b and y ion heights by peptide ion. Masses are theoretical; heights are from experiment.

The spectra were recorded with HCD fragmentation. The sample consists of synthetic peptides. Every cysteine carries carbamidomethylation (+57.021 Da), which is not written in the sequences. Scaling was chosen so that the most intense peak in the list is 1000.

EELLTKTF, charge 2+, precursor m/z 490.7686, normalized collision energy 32
166.086 [500] y1,
259.092 [740] b2,
267.134 [350] y2,
372.177 [120] b3,
395.229 [580] y3,
496.277 [1000] y4,
609.361 [680] y5,
722.445 [340] y6,
815.451 [40] b7

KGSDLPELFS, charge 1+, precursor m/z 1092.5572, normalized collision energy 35
186.124 [90] b2,
253.118 [70] y2,
273.156 [190] b3,
366.202 [50] y3,
388.183 [660] b4,
501.267 [1000] b5,
592.298 [520] y5,
598.320 [40] b6,
705.382 [100] y6,
727.362 [480] b7,
840.446 [520] b8,
987.515 [300] b9

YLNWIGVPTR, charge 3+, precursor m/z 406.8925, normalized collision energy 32
175.119 [170] y1,
187.113 [30] y3++,
276.167 [40] y2,
277.155 [290] b2,
373.219 [1000] y3,
391.198 [460] b3,
472.288 [60] y4,
529.309 [640] y5,
577.277 [130] b4,
642.393 [30] y6,
747.382 [60] b6

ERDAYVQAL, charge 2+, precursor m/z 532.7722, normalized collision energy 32
132.102 [400] y1,
203.139 [390] y2,
286.151 [20] b2,
318.143 [40] b5++,
331.198 [30] y3,
367.677 [100] b6++,
401.178 [40] b3,
431.706 [30] b7++,
467.225 [50] b8++,
472.215 [100] b4,
635.278 [1000] b5,
734.347 [920] b6,
862.405 [770] b7,
933.442 [190] b8

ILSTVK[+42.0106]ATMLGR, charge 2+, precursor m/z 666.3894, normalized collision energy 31
175.119 [50] y1,
227.175 [290] b2,
232.140 [120] y2,
314.207 [60] b3,
345.224 [90] y3,
409.731 [30] y7++,
459.266 [110] y8++,
476.265 [110] y4,
509.789 [20] y9++,
553.305 [60] y10++,
577.313 [250] y5,
648.350 [620] y6,
818.455 [840] y7,
917.524 [300] y8,
1018.571 [280] y9,
1105.603 [1000] y10,
1218.688 [70] y11